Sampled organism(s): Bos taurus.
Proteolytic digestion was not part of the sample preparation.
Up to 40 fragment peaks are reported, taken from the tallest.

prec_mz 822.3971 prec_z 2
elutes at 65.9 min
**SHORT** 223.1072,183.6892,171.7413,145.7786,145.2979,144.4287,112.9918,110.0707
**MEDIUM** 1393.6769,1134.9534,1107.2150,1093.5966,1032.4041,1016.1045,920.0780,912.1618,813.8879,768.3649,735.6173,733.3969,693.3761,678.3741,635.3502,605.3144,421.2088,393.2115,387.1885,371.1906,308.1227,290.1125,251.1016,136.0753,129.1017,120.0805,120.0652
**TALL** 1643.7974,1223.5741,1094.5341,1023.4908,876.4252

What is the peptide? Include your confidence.
YSGLEAFGDVKLEDT (0.99)

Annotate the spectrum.
y1: 120.07
Imm-F: 120.08
Imm-Y: 136.08
a2: 223.11
b2: 251.10
b3-H2O: 290.11
b3: 308.12
int(GLEA): 371.19
int(SGLE): 387.19
a4: 393.21
b4: 421.21
y5: 605.31
y8: 876.43
y9: 1023.49
y10: 1094.53
y11: 1223.57
y13: 1393.68

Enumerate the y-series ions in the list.
y1, y5, y8, y9, y10, y11 and y13.

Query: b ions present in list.
b2, b3 and b4.